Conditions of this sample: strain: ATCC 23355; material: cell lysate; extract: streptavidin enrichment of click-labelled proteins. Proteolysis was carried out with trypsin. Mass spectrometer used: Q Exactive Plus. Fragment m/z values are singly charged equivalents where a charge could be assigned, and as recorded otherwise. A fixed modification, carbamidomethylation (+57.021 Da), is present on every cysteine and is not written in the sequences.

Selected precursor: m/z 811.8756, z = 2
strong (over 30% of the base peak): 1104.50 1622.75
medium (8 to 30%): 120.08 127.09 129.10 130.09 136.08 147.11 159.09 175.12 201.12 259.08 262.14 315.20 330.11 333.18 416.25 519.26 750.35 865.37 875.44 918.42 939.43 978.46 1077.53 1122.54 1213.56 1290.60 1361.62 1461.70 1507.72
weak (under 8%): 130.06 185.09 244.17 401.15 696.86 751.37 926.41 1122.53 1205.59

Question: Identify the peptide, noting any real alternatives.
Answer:
  DDTTRDTLWWADK (confidence 99%)

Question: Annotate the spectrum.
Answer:
ion	m/z
y1-18	129.10
y1-17	130.09
y1	147.11
Imm-W	159.09
y2	262.14
y3	333.18
y4	519.26
y11^2+	696.86
b8	918.42
b9	1104.50
b10	1290.60
b11	1361.62
y12	1507.72
prec	1622.75

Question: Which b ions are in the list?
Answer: b8, b9, b10 and b11.